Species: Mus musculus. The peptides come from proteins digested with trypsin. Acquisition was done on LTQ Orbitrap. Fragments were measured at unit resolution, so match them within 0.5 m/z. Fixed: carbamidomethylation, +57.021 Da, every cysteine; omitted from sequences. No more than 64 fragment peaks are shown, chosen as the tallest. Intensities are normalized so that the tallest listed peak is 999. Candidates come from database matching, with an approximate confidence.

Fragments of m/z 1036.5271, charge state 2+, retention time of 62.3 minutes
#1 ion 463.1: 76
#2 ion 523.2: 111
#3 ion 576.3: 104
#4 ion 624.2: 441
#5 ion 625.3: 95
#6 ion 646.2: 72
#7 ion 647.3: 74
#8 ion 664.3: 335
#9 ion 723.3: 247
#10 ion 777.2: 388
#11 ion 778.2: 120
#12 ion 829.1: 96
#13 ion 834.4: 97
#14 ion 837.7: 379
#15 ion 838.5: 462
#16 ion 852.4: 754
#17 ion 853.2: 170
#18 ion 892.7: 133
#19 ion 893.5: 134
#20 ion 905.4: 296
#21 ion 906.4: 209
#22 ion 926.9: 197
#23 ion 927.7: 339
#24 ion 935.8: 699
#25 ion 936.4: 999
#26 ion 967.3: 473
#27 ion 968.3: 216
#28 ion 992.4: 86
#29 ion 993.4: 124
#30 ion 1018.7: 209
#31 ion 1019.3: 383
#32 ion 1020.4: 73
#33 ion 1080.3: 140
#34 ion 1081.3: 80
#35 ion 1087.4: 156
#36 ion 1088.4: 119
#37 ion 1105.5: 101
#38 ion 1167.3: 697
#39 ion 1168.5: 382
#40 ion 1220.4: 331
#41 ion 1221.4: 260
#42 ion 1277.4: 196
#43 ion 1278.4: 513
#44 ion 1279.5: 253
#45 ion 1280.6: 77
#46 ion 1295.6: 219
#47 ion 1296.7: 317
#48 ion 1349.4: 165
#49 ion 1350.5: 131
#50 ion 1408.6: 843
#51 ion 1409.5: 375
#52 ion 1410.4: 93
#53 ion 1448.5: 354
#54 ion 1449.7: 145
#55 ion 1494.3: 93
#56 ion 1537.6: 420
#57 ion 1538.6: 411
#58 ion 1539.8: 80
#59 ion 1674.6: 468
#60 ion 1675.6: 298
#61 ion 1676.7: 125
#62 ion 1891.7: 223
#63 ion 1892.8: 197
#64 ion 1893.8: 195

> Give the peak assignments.
936.4 -> y16^2, 1408.6 -> y12, 852.4 -> y7, 1167.3 -> y10, 967.3 -> y8, 1674.6 -> y14, 624.2 -> y5, 1537.6 -> y13, 1538.6 -> y13+i, 777.2 -> b7, 837.7 -> y14^2, 1409.5 -> y12+i, 1448.5 -> b13, 664.3 -> b6, 1220.4 -> b11, 1675.6 -> y14+i, 905.4 -> b8, 1221.4 -> b11+i, 723.3 -> y6, 1891.7 -> b17, 1295.6 -> y11, 968.3 -> y8+i, 906.4 -> b8+i, 1892.8 -> b17+i, 926.9 -> y16-H2O^2, 1277.4 -> y11-H2O, 853.2 -> y7+i, 1349.4 -> b12, 1087.4 -> b10-H2O, 1449.7 -> b13+i, 1080.3 -> y9, 1350.5 -> b12+i, 993.4 -> y17^2, 778.2 -> b7+i, 523.2 -> y4, 1105.5 -> b10, 625.3 -> y5+i, 992.4 -> b9, 1081.3 -> y9+i, 647.3 -> b6-NH3, 646.2 -> b6-H2O

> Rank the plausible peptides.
{"SNPVHEIQSLDEVTNLDR[Label:13C(6)]": 0.99}

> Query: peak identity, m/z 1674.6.
It is y14 at m/z 1674.6: the last 14 residues (HEIQSLDEVTNLDR), charge 1+.

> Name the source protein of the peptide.
Endoplasmic reticulum resident protein 44 (Erp44, Q9D1Q6), residues 141 to 158.